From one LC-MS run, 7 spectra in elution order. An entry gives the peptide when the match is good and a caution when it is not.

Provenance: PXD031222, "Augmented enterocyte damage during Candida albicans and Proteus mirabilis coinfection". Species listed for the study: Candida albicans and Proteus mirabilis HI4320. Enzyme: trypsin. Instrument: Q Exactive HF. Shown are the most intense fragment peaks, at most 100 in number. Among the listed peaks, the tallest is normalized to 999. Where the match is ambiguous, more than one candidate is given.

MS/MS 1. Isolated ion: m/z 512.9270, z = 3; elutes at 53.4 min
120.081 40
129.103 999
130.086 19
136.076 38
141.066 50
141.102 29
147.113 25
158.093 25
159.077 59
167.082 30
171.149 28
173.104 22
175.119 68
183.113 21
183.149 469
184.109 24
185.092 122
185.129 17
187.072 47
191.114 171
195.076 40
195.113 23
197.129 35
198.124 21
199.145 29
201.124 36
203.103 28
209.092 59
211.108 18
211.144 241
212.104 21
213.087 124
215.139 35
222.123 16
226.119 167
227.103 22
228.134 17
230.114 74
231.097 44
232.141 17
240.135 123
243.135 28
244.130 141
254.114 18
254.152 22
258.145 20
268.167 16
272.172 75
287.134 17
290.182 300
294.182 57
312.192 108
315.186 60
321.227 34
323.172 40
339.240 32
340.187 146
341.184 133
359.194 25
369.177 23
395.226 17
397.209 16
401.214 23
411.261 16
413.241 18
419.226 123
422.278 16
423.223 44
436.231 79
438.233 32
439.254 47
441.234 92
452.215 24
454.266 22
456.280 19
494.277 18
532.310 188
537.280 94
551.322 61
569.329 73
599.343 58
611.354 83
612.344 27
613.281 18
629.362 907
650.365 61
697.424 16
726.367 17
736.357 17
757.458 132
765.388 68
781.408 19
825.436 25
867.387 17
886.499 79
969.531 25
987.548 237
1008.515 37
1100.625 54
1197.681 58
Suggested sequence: GETQIN(deam)KDLTGFGR [likely, 70%]
What each peak is: {"y(5)": 537.280, "y(4)": 436.231, "y(1)": 175.119, "y(7)": 765.388, "y(6)": 650.365, "a(2)": 159.077, "b(2)": 187.072, "imm. F": 120.081, "y(9)": 1008.515, "y(1)-NH3": 158.093, "y(2)": 232.141}

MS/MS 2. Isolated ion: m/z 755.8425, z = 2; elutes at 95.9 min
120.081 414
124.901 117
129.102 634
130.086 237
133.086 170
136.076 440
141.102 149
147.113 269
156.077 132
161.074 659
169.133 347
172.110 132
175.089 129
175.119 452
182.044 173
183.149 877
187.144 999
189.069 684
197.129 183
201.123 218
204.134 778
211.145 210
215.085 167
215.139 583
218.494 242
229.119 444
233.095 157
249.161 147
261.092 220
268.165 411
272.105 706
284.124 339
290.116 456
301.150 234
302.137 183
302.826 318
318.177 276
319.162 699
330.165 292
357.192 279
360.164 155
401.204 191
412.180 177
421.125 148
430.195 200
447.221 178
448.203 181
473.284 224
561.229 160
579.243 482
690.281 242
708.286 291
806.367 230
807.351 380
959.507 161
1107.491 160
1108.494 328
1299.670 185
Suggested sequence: GMTLDSVVEMEN(deam)GK [confident, 98%]
Theoretical neutral mass: 1509.6691 Da; Intensity explained: 43%
What each peak is: {"y(2)": 204.134, "b(3)-H2O": 272.105, "y(3)": 319.162, "b(2)": 189.069, "a(2)": 161.074, "y(1)-H2O": 129.102, "y(5)": 579.243, "b(3)": 290.116, "y(7)": 807.351, "int(TLD)": 330.165, "y(6)": 708.286, "y(1)": 147.113, "y(6)-H2O": 690.281, "y(1)-NH3": 130.086, "y(3)-H2O": 301.150, "y(4)-H2O": 430.195, "int(DSVV)": 401.204, "y(3)-NH3": 302.137, "y(4)": 448.203, "y(5)-H2O": 561.229}

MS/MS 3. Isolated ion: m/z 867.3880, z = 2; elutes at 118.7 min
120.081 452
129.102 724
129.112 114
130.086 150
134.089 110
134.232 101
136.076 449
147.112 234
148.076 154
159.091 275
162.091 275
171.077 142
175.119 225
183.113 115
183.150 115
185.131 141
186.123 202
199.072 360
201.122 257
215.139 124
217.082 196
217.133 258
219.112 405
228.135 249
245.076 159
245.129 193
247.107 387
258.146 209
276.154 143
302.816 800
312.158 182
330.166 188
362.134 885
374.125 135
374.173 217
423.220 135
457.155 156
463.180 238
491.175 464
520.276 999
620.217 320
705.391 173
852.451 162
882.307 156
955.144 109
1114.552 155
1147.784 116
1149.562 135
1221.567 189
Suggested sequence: (+26)-YGDEEFDFGKPFEK [probable, 90%]
Theoretical neutral mass: 1732.7621 Da; Intensity explained: 63%
What each peak is: {"y(4)": 520.276, "b(3)": 362.134, "y(1)-H2O": 129.102, "b(4)": 491.175, "imm. F": 120.081, "imm. Y": 136.076, "a(2)": 219.112, "b(2)": 247.107, "b(5)": 620.217, "a(1)": 162.091, "int(PF-CO)": 217.133, "a(4)": 463.180, "y(1)": 147.112, "y(2)-H2O": 258.146, "int(GK)": 186.123, "int(DE-CO)": 217.082, "int(PF)": 245.129, "y(6)": 705.391, "y(7)": 852.451, "int(DE)": 245.076, "b(7)": 882.307, "y(9)": 1114.552, "y(1)-NH3": 130.086, "y(2)": 276.154, "y(3)": 423.220}

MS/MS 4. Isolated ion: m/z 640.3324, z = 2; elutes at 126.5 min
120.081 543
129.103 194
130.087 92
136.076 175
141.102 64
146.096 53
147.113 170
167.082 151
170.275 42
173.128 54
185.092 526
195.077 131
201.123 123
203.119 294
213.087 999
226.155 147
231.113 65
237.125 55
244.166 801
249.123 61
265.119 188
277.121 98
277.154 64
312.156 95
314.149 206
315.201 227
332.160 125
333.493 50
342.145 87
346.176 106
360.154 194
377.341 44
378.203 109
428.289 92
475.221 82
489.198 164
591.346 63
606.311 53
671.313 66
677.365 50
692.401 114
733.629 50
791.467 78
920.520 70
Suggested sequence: (+26)-EGFEVTYLAPK [probable, 85%]
Theoretical neutral mass: 1278.6496 Da; Intensity explained: 81%
What each peak is: {"b(2)": 213.087, "y(2)": 244.166, "imm. F": 120.081, "a(2)": 185.092, "y(3)": 315.201, "y(1)-H2O": 129.103, "b(3)": 360.154, "int(TY)": 265.119, "imm. Y": 136.076, "y(1)": 147.113, "b(4)": 489.198, "y(2)-H2O": 226.155, "b(2)-H2O": 195.077, "a(3)": 332.160, "int(VT)": 201.123, "y(6)": 692.401, "int(TYL)": 378.203, "int(FE)": 277.121, "y(4)": 428.289, "y(1)-NH3": 130.087, "b(3)-H2O": 342.145, "y(7)": 791.467, "y(8)": 920.520, "b(6)-H2O": 671.313, "int(YL)": 277.154, "y(5)": 591.346, "int(FE-CO)": 249.123, "int(TY-CO)": 237.125, "int(VT-CO)": 173.128}

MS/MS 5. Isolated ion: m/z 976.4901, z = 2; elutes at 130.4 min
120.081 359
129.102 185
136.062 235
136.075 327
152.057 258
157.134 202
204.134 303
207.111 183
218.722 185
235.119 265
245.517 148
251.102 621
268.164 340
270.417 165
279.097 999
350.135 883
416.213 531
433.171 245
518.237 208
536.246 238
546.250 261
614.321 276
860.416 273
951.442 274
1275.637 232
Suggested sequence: DYALTLPNLPHDSVPN(deam)GK [probable, 90%]
Theoretical neutral mass: 1950.9687 Da; Intensity explained: 62%
What each peak is: {"b(2)": 279.097, "b(3)": 350.135, "a(2)": 251.102, "y(4)": 416.213, "imm. Y": 136.075, "y(2)": 204.134, "y(9)": 951.442, "int(PH)": 235.119, "b(5)-H2O": 546.250, "int(PHDSV)": 536.246, "y(12)": 1275.637, "y(1)-H2O": 129.102}

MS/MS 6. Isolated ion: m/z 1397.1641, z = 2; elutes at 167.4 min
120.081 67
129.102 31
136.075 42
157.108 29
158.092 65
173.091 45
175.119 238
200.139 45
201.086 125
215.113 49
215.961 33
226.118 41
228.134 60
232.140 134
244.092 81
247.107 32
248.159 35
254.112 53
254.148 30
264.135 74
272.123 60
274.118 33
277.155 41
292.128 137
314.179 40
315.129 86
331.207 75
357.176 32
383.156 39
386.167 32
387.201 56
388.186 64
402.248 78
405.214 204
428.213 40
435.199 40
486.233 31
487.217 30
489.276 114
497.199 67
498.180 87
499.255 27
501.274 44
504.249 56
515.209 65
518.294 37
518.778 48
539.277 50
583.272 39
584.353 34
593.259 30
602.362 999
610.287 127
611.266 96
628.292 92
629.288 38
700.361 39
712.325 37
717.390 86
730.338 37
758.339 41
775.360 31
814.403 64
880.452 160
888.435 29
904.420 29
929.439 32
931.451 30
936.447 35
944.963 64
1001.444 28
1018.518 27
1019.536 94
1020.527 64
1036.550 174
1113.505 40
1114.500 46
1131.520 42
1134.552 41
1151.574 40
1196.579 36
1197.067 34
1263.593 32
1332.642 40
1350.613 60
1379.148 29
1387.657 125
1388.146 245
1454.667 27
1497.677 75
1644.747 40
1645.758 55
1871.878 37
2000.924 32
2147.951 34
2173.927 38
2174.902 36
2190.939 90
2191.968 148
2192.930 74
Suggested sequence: EAAENLFENLFFSEDRYDLSAVGR as its M+1 isotope [confident, 99%]
Theoretical neutral mass: 2791.3089 Da; Intensity explained: 69%
What each peak is: {"y(6)": 602.362, "precursor-NH3^2": 1388.146, "y(1)": 175.119, "y(9)": 1036.550, "y(8)": 880.452, "y(2)": 232.140, "b(6)-H2O": 610.287, "precursor-H2O^2": 1387.657, "b(2)": 201.086, "y(5)": 489.276, "b(6)-NH3": 611.266, "b(6)": 628.292, "b(18)": 2190.939, "b(5)-NH3": 498.180, "int(AEN)": 315.129, "y(7)": 717.390, "int(EN)": 244.092, "y(4)": 402.248, "y(3)": 331.207, "b(5)-H2O": 497.199, "imm. F": 120.081, "b(5)": 515.209, "y(1)-NH3": 158.092, "y(16)^2": 944.963, "b(3)": 272.123, "int(NL)": 228.134, "y(12)-NH3": 1350.613, "y(14)-NH3 13C": 1645.758, "b(3)-H2O": 254.112, "y(2)-NH3": 215.113, "b(10)-NH3": 1114.500, "int(NL-CO)": 200.139, "a(2)": 173.091, "b(10)": 1131.520, "imm. Y": 136.075, "y(10)-NH3": 1134.552, "b(7)-NH3": 758.339, "int(AENL)": 428.213, "y(3)-NH3": 314.179, "int(DRY)": 435.199, "y(10)": 1151.574, "y(14)-NH3": 1644.747, "y(7)-NH3": 700.361, "b(4)-H2O": 383.156, "b(18)-NH3": 2173.927, "y(16)-NH3": 1871.878, "y(20)^2": 1196.579, "y(16)-NH3^2": 936.447, "y(6)-H2O": 584.353, "y(17)-NH3": 2000.924, "int(ENL)": 357.176, "int(AAEN)": 386.167, "y(11)-NH3": 1263.593, "b(7)": 775.360, "a(5)": 487.217, "y(1)-H2O": 157.108}

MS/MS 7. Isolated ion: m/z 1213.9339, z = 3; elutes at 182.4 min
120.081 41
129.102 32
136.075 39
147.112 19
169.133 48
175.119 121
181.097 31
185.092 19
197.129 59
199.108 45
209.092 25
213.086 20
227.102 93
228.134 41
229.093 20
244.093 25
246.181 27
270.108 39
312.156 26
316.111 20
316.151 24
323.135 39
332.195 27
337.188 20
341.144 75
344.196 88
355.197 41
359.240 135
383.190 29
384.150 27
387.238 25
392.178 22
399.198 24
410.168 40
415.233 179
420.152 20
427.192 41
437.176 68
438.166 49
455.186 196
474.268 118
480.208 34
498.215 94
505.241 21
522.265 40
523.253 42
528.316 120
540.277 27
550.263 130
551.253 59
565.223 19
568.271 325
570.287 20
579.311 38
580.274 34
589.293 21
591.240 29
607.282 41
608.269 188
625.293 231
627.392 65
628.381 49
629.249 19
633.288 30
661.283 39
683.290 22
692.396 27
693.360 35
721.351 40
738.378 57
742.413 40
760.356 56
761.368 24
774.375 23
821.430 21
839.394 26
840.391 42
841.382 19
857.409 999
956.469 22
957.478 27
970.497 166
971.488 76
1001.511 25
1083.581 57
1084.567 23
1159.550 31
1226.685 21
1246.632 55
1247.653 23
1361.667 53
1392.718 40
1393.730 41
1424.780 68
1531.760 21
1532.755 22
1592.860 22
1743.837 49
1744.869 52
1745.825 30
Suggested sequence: (+26)-EANNLGIPVFAIVDTNSDPDGIDYIIPGNDDAIR [probable, 85%]
Theoretical neutral mass: 3638.7740 Da; Intensity explained: 76%
What each peak is: {"y(8)": 857.409, "b(5)": 568.271, "b(6)": 625.293, "b(4)": 455.186, "b(6)-NH3": 608.269, "int(PVFA)": 415.233, "y(9)": 970.497, "y(3)": 359.240, "b(5)-H2O": 550.263, "y(1)": 175.119, "int(PVFAI)": 528.316, "y(4)": 474.268, "int(PDGID)": 498.215, "b(2)": 227.102, "int(PVF)": 344.196, "b(3)": 341.144, "b(4)-H2O": 437.176, "int(PV)": 197.129, "b(5)-NH3": 551.253, "y(10)": 1083.581, "b(7)": 738.378, "y(7)": 760.356, "y(11)": 1246.632, "y(12)": 1361.667, "y(16)": 1743.837, "b(4)-NH3": 438.166, "int(PV-CO)": 169.133, "a(2)": 199.108, "y(8)-NH3": 840.391, "b(6)-H2O": 607.282, "imm. F": 120.081, "int(NL)": 228.134, "a(4)": 427.192, "b(7)-NH3": 721.351, "imm. Y": 136.075, "int(PDG)": 270.108, "b(3)-H2O": 323.135, "int(PDGIDY)": 661.283, "int(PDGI)": 383.190, "a(5)": 540.277, "int(FAI)": 332.195, "int(PGND)": 384.150, "y(8)-H2O": 839.394, "b(2)-H2O": 209.092, "int(NNLG)": 399.198, "int(VDT)": 316.151, "y(14) 13C": 1532.755, "int(IDY)": 392.178, "y(5)": 589.293, "y(14)": 1531.760, "int(DP)": 213.086, "int(NN)": 229.093, "int(DP-CO)": 185.092}